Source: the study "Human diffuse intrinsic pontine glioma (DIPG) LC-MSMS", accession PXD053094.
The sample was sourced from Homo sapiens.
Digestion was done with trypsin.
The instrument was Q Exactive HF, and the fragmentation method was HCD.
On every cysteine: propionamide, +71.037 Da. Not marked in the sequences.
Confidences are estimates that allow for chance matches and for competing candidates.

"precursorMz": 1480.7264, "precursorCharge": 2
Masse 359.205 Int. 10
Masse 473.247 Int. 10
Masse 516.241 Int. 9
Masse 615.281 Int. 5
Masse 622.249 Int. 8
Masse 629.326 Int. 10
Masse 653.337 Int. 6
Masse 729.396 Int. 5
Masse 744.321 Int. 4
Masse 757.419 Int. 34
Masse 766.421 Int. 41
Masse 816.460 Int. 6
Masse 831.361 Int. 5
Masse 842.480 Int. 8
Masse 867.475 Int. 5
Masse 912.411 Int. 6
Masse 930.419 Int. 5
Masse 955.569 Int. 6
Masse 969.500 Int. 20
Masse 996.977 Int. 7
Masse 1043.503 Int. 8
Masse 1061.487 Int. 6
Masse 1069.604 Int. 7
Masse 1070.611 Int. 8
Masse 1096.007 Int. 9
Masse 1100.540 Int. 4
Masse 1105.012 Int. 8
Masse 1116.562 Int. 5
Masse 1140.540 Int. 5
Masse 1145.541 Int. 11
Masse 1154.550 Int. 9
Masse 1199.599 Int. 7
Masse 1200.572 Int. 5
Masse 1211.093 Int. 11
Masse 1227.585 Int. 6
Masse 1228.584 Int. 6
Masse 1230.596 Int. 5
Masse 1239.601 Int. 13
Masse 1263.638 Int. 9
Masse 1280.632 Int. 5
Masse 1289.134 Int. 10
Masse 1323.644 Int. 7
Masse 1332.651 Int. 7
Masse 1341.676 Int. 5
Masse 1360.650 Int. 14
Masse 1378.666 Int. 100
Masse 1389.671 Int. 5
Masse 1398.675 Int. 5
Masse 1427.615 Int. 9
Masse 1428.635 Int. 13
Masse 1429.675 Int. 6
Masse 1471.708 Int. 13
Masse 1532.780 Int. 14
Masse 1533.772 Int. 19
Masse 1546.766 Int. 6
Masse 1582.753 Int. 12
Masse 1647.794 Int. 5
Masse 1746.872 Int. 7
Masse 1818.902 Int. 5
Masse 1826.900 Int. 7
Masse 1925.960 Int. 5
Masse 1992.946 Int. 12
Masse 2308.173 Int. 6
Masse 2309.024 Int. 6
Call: ERTELKPDFFDPASIMDESVLGVSMF
Match confidence: high
PTMs: none
Error: +13.5 ppm
Matched intensity: 60%
Bonds covered: 17 of 25
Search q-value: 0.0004
Taxon: Homo sapiens
Marked peaks: 359.205 [a3]; 516.241 [b4]; 615.281 [internal PASIMD]; 622.249 [internal PDFFD]; 629.326 [b5]; 653.337 [y6]; 757.419 [b6]; 969.500 [b8]; 996.977 [b17++]; 1061.487 [b18++]; 1096.007 [b19-H2O++]; 1105.012 [b19++]; 1116.562 [b9]; 1145.541 [b20-H2O++]; 1154.550 [b20++]; 1211.093 [b21++]; 1230.596 [b22-H2O++]; 1239.601 [b22++]; 1263.638 [b10]; 1280.632 [b23-NH3++]; 1289.134 [b23++]; 1323.644 [b24-H2O++]; 1332.651 [b24++]; 1360.650 [b11-H2O]; 1378.666 [b11]; 1389.671 [b25-NH3++]; 1471.708 [precursor-H2O++]; 1546.766 [b13]; 1582.753 [y15]; 1746.872 [b15]; 1992.946 [b17]